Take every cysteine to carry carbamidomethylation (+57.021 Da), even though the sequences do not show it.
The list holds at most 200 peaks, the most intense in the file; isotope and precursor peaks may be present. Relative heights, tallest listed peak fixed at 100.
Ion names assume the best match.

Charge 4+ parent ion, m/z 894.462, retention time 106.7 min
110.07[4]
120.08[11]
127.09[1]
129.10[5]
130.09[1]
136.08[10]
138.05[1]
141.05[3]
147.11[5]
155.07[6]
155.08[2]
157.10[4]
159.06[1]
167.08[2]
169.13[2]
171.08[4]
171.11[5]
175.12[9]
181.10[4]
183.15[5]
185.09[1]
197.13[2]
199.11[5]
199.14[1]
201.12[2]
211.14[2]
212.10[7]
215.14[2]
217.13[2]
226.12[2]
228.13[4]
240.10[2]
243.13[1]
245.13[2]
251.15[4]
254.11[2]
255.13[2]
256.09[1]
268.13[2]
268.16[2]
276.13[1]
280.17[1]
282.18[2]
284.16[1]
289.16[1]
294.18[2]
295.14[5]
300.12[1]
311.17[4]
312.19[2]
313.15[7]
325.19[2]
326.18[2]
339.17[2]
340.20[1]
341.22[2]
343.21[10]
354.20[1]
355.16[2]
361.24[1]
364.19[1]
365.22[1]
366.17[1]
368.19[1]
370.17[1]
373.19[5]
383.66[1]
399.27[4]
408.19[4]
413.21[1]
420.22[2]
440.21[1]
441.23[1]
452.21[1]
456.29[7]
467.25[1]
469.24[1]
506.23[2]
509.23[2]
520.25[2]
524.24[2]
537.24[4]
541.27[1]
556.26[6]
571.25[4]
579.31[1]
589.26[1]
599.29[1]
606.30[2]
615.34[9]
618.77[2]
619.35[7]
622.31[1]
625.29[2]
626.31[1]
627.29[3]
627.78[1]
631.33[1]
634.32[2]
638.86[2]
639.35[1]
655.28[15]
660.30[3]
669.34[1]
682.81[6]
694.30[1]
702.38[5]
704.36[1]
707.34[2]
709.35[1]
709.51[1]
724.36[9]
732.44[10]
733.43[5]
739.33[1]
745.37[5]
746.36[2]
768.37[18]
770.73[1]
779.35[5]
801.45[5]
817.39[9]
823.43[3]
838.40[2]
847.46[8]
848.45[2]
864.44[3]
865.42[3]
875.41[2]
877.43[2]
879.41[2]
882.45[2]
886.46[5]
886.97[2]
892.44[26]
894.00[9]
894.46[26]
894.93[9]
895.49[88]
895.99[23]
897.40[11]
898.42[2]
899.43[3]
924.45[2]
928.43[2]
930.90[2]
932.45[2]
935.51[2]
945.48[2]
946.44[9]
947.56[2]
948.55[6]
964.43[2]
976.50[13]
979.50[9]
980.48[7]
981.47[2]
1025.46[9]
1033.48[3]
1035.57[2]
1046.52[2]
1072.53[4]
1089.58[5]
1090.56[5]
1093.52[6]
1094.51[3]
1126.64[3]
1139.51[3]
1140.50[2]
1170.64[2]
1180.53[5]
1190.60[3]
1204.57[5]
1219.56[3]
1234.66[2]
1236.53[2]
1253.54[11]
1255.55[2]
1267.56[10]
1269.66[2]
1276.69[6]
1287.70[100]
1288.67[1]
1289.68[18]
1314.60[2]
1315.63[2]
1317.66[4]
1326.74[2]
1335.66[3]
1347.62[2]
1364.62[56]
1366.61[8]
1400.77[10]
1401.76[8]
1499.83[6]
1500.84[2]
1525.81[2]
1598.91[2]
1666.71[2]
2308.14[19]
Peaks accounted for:
mz,ion
175.12,y1 +R
343.21,y3 +PA
456.29,y4 +L
619.35,y5 +Y
732.44,y6 +L
847.46,y7 +D
976.50,y8 +E
1089.58,y9 +I
1287.70,y11 +PT
1400.77,y12 +L
1499.83,y13 +V
1598.91,y14 +V
251.15,b2 +HL
366.17,b3 +D
524.24,b5 +SA
655.28,b6 +M
768.37,b7 +L
897.40,b8 +E
1025.46,b9 +Q
1139.51,b10 +N
1253.54,b11 +N
627.29,b11(2+)
1666.71,b16
326.18,y3-17
1269.66,y11-18
506.23,b5-18
879.41,b8-18
1236.53,b11-17
618.77,b11-17(2+)
930.90,b18-17(2+)
894.46,precursor(4+)
294.18,int(LPT-18)
311.17,int(PNV)
312.19,int(LPT)
368.19,int(GPNV)
370.17,int(NPSA)
441.23,int(PTIE)
556.26,int(PTIED)
669.34,int(PTIEDL)
110.07,Imm-H
136.08,Imm-Y
1500.84,y13+i
Call: HLDSAMLEQNNPSATGPNVVVLPTIEDLYLPAR (almost certain)
Modifications: none | Calculated monoisotopic mass: 3573.8137 Da | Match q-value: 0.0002 | Species: Apis mellifera | Neutral mass: 3573.819 Da

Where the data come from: Sample organism: Apis mellifera. Proteolysis: trypsin. MS/MS acquired on Q Exactive.